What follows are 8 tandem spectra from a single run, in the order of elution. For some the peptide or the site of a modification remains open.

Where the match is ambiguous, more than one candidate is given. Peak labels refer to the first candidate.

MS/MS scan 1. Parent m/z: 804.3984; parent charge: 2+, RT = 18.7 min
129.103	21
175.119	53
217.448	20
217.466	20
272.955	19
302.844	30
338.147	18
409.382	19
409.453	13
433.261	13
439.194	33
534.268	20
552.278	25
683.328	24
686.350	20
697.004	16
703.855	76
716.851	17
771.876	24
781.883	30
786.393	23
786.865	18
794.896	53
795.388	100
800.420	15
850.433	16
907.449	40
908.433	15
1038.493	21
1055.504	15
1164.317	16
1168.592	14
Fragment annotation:
mz,ion
175.119,y1
1055.504,y10
1168.592,y11
703.855,y13++
338.147,b3
439.194,b4
552.278,b5
683.328,b6
716.851,b14++
850.433,y8-NH3
907.449,y9-NH3
1038.493,y10-NH3
534.268,b5-H2O
794.896,precursor-H2O++
795.388,precursor-NH3++
Best hit: AEHTLMGPGGSTHRR isolated at M+1 [0.90]

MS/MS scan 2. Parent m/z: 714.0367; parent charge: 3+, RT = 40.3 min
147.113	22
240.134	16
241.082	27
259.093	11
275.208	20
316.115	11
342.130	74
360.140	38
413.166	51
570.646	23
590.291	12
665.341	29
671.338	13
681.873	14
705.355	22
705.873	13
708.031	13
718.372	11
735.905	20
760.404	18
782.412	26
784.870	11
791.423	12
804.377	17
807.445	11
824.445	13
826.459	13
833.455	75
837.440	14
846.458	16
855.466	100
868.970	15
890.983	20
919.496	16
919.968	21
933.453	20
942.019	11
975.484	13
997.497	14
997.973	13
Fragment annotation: none
Best hit: no reliable match

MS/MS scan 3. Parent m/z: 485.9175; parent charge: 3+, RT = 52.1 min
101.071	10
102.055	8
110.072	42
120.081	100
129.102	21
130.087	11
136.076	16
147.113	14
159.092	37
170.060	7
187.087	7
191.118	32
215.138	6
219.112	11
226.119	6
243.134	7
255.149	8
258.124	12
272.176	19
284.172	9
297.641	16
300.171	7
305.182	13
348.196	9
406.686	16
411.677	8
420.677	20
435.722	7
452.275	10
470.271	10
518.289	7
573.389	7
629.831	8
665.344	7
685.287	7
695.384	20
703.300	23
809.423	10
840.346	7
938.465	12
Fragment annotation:
mz,ion
147.113,y1
284.172,y2
470.271,y4
695.384,y6
348.196,y6++
809.423,y7
938.465,y8
219.112,b2
129.102,y1-H2O
130.087,y1-NH3
191.118,a2
215.138,internal LE-CO
226.119,internal PQ
243.134,internal LE
258.124,internal AW
272.176,internal WL-CO
300.171,internal WL
101.071,imm. Q
102.055,imm. E
110.072,imm. H
120.081,imm. F
159.092,imm. W
Best hit: FAWLENPQSVHK [0.99]

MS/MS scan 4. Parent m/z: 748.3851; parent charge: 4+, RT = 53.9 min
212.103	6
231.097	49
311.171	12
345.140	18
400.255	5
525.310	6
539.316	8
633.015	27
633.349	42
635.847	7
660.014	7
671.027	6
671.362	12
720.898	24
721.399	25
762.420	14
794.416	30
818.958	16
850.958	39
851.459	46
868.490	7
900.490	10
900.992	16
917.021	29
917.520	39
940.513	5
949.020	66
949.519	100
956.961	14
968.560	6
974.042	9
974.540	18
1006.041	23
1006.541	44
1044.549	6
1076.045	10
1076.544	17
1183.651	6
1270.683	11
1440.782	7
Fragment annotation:
mz,ion
956.961,y17++
539.316,b9++
721.399,b6-H2O
Best hit: IDREKPQPIPYVYGSRGPTEADELMK isolated at M+1 [0.25]; else anything else [0.75]

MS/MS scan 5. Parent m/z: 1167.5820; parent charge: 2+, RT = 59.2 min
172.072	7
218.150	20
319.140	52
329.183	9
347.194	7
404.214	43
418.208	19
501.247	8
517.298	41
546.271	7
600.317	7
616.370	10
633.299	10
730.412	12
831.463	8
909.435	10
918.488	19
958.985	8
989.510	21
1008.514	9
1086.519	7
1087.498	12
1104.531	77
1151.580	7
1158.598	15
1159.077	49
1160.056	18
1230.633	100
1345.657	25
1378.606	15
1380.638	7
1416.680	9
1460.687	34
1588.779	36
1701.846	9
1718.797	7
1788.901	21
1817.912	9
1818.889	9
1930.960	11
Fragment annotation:
mz,ion
218.150,y2
347.194,y3
404.214,y4
517.298,y5
616.370,y6
730.412,y7
831.463,y8
918.488,y9
1230.633,y12
1345.657,y13
1460.687,y14
1588.779,y15
1701.846,y16
1788.901,y17
958.985,y18++
1008.514,y19++
172.072,b2
319.140,b3
418.208,b4
546.271,b5
633.299,b6
989.510,b9
1104.531,b10
1416.680,b13
1718.797,b16
909.435,b17++
1930.960,b18
329.183,y3-H2O
1086.519,b10-H2O
1087.498,b10-NH3
1159.077,precursor-NH3++
Best hit: NGFVQSLKDDPSQSTNVLGEAK [0.75]; else anything else [0.25]

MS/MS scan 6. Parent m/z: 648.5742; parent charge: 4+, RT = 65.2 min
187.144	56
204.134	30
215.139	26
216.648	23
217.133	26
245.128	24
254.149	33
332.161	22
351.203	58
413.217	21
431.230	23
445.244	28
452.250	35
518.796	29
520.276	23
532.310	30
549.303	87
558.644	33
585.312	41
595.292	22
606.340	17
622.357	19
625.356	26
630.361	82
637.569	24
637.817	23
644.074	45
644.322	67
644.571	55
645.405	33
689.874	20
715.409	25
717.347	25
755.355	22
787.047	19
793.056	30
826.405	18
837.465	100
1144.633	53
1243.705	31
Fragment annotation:
mz,ion
622.357,y5
518.796,y9++
625.356,y11++
689.874,y12++
755.355,y20+++
793.056,y21+++
215.139,b2
187.144,a2
644.074,precursor-H2O++++
644.322,precursor-NH3++++
644.571,precursor-NH3++++ isotope
Best hit: TIIDKSSEMGIENVILGMPHRGR + a calcium ion in place of two protons (+37.947 Da) (site open) [0.40]; else anything else [0.60]

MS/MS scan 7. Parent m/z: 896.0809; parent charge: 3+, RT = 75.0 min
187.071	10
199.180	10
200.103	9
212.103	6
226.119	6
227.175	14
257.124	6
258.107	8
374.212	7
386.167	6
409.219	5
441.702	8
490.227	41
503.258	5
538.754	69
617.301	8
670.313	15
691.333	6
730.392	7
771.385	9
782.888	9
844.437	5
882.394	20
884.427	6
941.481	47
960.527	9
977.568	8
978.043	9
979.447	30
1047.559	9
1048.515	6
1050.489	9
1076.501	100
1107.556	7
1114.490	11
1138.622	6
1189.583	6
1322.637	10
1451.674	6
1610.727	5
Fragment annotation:
mz,ion
670.313,y6
882.394,y8
441.702,y8++
979.447,y9
490.227,y9++
1076.501,y10
538.754,y10++
1189.583,y11
1610.727,b15
199.180,internal LL-CO
227.175,internal LL
Best hit: S[+79.9663]SSTGNLLDKDDLALPPPDYGTSSR [0.20]; else SS[+79.9663]STGNLLDKDDLALPPPDYGTSSR [0.15]; else SSS[+79.9663]TGNLLDKDDLALPPPDYGTSSR [0.15]; else SSST[+79.9663]GNLLDKDDLALPPPDYGTSSR [0.05]; else anything else [0.45]
Same sequence; the site is what is uncertain.

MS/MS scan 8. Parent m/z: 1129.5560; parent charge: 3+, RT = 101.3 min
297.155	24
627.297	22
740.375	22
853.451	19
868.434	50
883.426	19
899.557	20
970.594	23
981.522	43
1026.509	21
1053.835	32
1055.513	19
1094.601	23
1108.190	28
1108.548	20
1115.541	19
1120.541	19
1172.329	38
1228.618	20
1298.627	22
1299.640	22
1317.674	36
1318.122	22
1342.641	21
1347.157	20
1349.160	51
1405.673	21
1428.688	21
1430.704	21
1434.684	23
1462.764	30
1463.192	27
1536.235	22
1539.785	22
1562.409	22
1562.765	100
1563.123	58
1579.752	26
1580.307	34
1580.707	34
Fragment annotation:
mz,ion
1055.513,y18++
1298.627,y22++
1349.160,y23++
1405.673,y24++
1536.235,y26++
1579.752,y27++
868.434,y15-H2O++
297.155,b3-H2O
Best hit: NLSFNITEDELKEVFEDAM[+15.9949]EIRLVSQDGK isolated at M+1 [0.60]; else anything else [0.40]

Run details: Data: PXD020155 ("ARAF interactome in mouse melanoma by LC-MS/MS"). The sample is from Mus musculus. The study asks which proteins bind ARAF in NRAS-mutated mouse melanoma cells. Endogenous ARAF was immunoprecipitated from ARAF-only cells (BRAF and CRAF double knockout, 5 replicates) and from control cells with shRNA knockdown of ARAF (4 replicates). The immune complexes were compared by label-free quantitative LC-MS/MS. Sample details: strain: NRAS-mutated mouse melanoma cells; material: cultured melanoma cells; medium: HAM F-12 with 10% fetal bovine serum; extract: anti-ARAF immunoprecipitation, on-bead tryptic digest. The proteins were cleaved with trypsin. Instrument: Q Exactive HF-X; fragmentation: HCD.